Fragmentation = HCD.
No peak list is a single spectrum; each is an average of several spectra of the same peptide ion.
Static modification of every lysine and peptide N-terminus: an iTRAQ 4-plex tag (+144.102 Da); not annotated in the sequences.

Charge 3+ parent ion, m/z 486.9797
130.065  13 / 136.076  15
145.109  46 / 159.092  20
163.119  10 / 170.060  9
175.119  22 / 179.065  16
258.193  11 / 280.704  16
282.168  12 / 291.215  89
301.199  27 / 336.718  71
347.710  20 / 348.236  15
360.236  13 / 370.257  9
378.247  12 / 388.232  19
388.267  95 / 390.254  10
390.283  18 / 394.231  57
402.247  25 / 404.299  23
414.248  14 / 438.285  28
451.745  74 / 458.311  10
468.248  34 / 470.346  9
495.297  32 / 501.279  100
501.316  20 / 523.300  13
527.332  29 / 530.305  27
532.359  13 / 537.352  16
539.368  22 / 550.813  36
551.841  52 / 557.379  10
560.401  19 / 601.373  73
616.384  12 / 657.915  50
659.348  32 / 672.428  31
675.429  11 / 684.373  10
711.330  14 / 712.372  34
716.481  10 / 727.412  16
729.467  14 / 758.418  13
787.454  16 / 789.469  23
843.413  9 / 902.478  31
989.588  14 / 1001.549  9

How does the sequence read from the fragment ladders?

The neutral mass is 1457.917 Da for the 3+ precursor at m/z 486.9797.

With water plus a proton (19.018) as the starting point, the y ladder from the C-terminus reads:
y1 175.119: +156.101 = R
y3 560.401: +385.282 = possibly K(+144.10) + L/I
y4 675.429: +115.028 = D
y5 789.469: +114.040 = N
y7 989.588: +200.119 = possibly L/I + S, or T + V
Taking the last y ion from MH+ leaves 469.34 = a gap of unknown composition

b series from the N-terminal end, starting value H+ (1.007):
b1 258.193: +257.186 = L/I with the terminal +144.10
b3 470.346: +212.153 = possibly L/I + V
b4 557.379: +87.033 = S

The complement of y 789.469 lies 113.08 from b 557.379: L/I

Together the steps give L<gap 212.153>SLND<gap 385.282>R, with each open stretch written as its mass. L is written for L/I.

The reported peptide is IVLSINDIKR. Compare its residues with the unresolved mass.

VL accounts for the 212.153 gap (calc. 212.152).
IK(+144.10) accounts for the 385.282 gap (calc. 385.281).
Whole peptide: calculated 1457.917 Da, measured 1457.917.

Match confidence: very strong, 99%
Marked peaks:
145.109 whole tag
175.119 y1
258.193 b1
280.704 y3 2+
470.346 b3
495.297 y7 2+
539.368 b4-H2O
551.841 y8 2+
557.379 b4
560.401 y3
601.373 y9 2+
675.429 y4
789.469 y5
989.588 y7